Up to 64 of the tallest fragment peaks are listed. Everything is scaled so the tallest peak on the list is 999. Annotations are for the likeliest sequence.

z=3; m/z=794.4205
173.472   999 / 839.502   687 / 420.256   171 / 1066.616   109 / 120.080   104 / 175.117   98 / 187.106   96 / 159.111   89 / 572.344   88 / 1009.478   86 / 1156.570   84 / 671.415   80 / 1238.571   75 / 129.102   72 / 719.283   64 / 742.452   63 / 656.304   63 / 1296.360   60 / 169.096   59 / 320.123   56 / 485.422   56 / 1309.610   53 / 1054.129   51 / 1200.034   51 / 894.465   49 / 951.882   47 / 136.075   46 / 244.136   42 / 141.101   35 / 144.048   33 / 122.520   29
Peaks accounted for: y1 = 175.117, y5 = 572.344, y6 = 671.415, y7 = 742.452, y8 = 839.502, y8++ = 420.256, y10 = 1066.616, b2 = 187.106, b2-H2O = 169.096, a2 = 159.111, internal PNVDMV = 656.304
Call: SVGDPNVDMVTTVNIPAVAVINR
Reliability: 90%
Elemental formula: C102H173N29O34S
Calculated monoisotopic mass: 2380.2420 Da
Error: -1.0 ppm
Explained intensity: 43%
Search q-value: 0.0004
Organism: Labeo rohita
Neutral mass: 2380.240 Da
Order taken from the database: S1-V2, G3-V13, N14-I15, A19-N22

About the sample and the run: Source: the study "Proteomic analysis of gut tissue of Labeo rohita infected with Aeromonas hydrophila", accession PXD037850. Organism: Labeo rohita. Sample conditions: material: intestine tissue; treatment: vehicle (PBS injection); time: 48 hours post infection. The digestion used trypsin. Fragmentation by HCD; spectra measured on Orbitrap Fusion.